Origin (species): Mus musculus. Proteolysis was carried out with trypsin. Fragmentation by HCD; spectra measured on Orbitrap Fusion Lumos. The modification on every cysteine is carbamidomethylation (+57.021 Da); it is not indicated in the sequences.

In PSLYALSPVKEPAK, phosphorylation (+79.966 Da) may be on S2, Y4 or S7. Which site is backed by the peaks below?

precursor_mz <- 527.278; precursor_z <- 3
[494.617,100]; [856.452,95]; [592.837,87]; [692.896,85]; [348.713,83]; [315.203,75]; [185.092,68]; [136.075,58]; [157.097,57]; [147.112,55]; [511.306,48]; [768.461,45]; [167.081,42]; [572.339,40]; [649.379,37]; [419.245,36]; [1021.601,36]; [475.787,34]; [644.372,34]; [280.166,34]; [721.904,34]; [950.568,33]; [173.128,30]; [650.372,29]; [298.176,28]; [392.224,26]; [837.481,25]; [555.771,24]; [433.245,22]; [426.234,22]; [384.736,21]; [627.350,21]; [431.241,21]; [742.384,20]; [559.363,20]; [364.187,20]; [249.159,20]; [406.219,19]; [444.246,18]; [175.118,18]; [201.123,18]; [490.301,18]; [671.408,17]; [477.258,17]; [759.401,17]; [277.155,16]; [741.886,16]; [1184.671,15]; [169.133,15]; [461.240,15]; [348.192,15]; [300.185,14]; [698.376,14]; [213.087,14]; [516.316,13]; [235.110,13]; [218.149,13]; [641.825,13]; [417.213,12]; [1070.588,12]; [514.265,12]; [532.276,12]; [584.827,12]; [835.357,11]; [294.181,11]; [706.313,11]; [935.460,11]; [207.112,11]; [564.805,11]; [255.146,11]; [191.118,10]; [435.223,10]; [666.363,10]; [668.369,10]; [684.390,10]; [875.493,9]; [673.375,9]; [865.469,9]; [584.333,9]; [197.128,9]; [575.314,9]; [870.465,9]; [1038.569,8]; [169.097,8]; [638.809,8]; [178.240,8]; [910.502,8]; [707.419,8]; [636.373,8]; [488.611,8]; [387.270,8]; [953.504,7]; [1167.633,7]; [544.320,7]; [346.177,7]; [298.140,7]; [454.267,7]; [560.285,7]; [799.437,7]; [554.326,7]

The modified site is S7, giving PSLYALS(ph)PVKEPAK. Ion(s) b(4) at 461.240, b(5) at 532.276 and y(8) at 935.460: match for S7, no match for Y4. Supporting ion data: b(2) at 185.092, b(4) at 461.240 and y(12)++ at 698.376. Fit: S7, not S2.

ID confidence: 99%
Peak annotations: y(1) = 147.112 | y(2) = 218.149 | y(3) = 315.203 | y(4) = 444.246 | y(5) = 572.339 | y(6) = 671.408 | y(7) = 768.461 | y(7)++ = 384.736 | y(8) = 935.460 | y(11)++ = 641.825 | y(12)++ = 698.376 | y(13)++ = 741.886 | b(2) = 185.092 | b(3) = 298.176 | b(4) = 461.240 | b(5) = 532.276 | y(2)-NH3 = 201.123 | y(4)-H2O = 426.234 | y(5)-H2O = 554.326 | y(8)-H3PO4 = 837.481 | y(8)-H3PO4++ = 419.245 | y(9)-H3PO4 = 950.568 | y(9)-H3PO4++ = 475.787 | y(10)-H3PO4 = 1021.601 | y(10)-H3PO4++ = 511.306 | y(11)-H3PO4 = 1184.671 | y(11)-H3PO4++ = 592.837 | y(12)-H3PO4++ = 649.379 | y(13)-H3PO4++ = 692.896 | b(2)-H2O = 167.081 | b(3)-H2O = 280.166 | b(5)-H2O = 514.265 | b(6)-H2O = 627.350 | b(9)-H3PO4 = 910.502 | b(11)-H3PO4 = 1167.633 | b(13)-H3PO4++ = 668.369 | a(2) = 157.097 | a(4) = 433.245 | parent-H3PO4+++ = 494.617 | int PA = 169.097 | int PV-CO = 169.133 | int PV = 197.128 | int LY-CO = 249.159 | int LY = 277.155 | int EPA = 298.140 | int SLY-H2O = 346.177 | int LYA = 348.192 | int SLY = 364.187 | int SLYA = 435.223 | int PVKE = 454.267 | imm. Y = 136.075 | y(13)++ isotope = 742.384